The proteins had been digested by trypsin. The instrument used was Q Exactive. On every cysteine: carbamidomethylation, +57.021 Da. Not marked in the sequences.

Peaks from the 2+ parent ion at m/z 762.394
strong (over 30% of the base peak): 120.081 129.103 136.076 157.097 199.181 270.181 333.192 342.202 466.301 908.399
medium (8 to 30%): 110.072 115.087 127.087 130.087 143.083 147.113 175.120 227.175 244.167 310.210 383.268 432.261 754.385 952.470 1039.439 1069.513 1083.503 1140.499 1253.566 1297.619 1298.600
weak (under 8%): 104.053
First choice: LLDVMEDYLVWK
Confidence: 99%
Close rivals: none
Mods: none; Chemical formula: C72H110N14O20S; Share of listed intensity explained: 45%
Fragment assignments: 147.113 y1 | 333.192 y2 | 432.261 y3 | 952.470 y7 | 1083.503 y8 | 1297.619 y10 | 227.175 b2 | 342.202 b3 | 129.103 y1-18 | 130.087 y1-17 | 199.181 a2 | 104.053 immonium M | 136.076 immonium Y